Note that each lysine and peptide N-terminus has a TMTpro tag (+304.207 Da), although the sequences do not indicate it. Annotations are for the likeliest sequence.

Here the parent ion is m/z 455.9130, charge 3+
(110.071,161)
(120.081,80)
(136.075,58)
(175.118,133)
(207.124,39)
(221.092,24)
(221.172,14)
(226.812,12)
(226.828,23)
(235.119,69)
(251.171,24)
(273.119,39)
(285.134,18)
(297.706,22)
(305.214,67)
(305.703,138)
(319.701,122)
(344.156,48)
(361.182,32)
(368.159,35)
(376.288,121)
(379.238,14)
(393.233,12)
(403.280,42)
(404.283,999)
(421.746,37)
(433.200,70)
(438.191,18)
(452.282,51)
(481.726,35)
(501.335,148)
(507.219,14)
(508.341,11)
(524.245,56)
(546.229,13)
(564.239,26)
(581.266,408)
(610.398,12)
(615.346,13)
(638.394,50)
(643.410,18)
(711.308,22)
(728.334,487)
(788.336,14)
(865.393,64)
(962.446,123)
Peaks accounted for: H immonium at 110.07, F immonium at 120.08, Y immonium at 136.08, y1 at 175.12, PH-CO internal at 207.12, GY internal at 221.09, PH internal at 235.12, y2-NH3 at 273.12, HF internal at 285.13, cleaved tag at 305.21, b3++ at 319.70, y3-NH3 at 344.16, y3 at 361.18, FGY internal at 368.16, a1 at 376.29, b4++ at 393.23, b1 at 404.28, b5++ at 421.75, y7++ at 433.20, y8++ at 481.73, b2 at 501.34, y4-NH3 at 507.22, y4 at 524.25, y5-NH3 at 564.24, y5 at 581.27, a3 at 610.40, b3 at 638.39, y6-NH3 at 711.31, y6 at 728.33, y7 at 865.39, y8 at 962.45
Ranking:
  VPHFGYADR: 99%
PTMs: only the fixed ones
Elemental formula: C57[13C]7H93N15[15N]2O16
Monoisotopic mass: 1364.7162 Da
Precursor mass error: +0.7 ppm
Intensity explained: 89%
Bond coverage: 7 of 8
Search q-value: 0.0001
Observed mass: 1364.717 Da
Order not fixed by the main ion series: A7-D8

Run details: Proteins were digested with trypsin. Data were collected on Orbitrap Fusion Lumos.